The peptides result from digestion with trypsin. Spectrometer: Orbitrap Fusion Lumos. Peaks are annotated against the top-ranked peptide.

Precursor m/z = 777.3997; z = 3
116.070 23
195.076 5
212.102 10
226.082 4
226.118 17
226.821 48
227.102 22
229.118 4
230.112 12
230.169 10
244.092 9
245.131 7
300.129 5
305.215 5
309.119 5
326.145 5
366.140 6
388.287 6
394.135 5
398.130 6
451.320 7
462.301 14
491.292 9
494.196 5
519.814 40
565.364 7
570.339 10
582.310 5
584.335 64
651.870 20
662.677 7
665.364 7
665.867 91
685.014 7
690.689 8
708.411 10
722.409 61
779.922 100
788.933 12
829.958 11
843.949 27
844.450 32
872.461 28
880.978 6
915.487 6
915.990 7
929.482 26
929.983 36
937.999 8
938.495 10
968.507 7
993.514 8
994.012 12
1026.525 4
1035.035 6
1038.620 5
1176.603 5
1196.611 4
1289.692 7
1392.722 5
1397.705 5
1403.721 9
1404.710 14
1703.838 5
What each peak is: 116.070 (y1 +P), 491.292 (b1 +[+304.2071]-W), 462.301 (b2++ +K[+304.2071]), 1038.620 (b3 +D), 519.814 (b3++), 584.335 (b4++ +E), 665.867 (b5++ +Y), 722.409 (b6++ +L), 779.922 (b7++ +D), 843.949 (b8++ +Q), 872.461 (b9++ +G), 929.482 (b10++ +N), 993.514 (b11++ +Q), 226.118 (y2-H2O), 227.102 (y2-NH3), 1035.035 (b12-H2O++), 212.102 (int. QT-H2O), 229.118 (int. LD), 230.112 (int. QT), 244.092 (int. DQ), 300.129 (int. QGN), 305.215 (whole tag), 844.450 (b8++ isotope), 929.983 (b10++ isotope), 994.012 (b11++ isotope)
Rank 1: [+304.2071]-WK[+304.2071]DEYLDQGNQTQP - almost certain, 99%
Formula: C91[13C]14H158N22[15N]4O33
Monoisotopic mass: 2329.1836 Da
Intensity explained: 67%
Cleavages seen: 12 of 13
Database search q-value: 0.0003
Residues the ladder does not order: T12-Q13